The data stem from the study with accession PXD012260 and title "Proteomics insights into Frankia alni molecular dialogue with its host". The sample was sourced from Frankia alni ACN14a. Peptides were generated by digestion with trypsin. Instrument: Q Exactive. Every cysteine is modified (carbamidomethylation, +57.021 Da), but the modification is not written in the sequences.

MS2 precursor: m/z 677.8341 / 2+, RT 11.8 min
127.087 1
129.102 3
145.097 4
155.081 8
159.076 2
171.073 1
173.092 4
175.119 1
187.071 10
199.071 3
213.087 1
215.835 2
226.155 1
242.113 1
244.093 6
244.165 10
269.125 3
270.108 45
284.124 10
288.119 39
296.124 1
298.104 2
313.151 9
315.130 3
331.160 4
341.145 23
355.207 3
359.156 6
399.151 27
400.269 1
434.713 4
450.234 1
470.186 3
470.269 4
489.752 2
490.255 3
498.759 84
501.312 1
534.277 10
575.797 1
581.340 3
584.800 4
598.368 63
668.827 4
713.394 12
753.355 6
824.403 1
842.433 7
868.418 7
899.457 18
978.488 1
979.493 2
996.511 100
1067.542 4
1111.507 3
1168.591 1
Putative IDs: {"ADTAPGEDPTRPK": "very high"}
Modifications: none; Taxon: Frankia alni; Observed mass: 1353.654 Da
What each peak is:
- PG-CO internal, 127.087
- y1-H2O, 129.102
- TA-CO internal, 145.097
- PG internal, 155.081
- a2, 159.076
- TA internal, 173.092
- b2, 187.071
- DP internal, 213.087
- y2-H2O, 226.155
- y2, 244.165
- b3-H2O, 270.108
- PGE internal, 284.124
- b3, 288.119
- a4, 331.160
- b4-H2O, 341.145
- PTR internal, 355.207
- b4, 359.156
- PGED internal, 399.151
- y3, 400.269
- y8++, 450.234
- y9-H2O++, 489.752
- y9++, 498.759
- y4, 501.312
- y10++, 534.277
- y11-H2O++, 575.797
- y5-NH3, 581.340
- y11++, 584.800
- y5, 598.368
- p-H2O++, 668.827
- y6, 713.394
- y7, 842.433
- y8, 899.457
- y9-NH3, 979.493
- y9, 996.511
- y10, 1067.542
- b11, 1111.507
- y11, 1168.591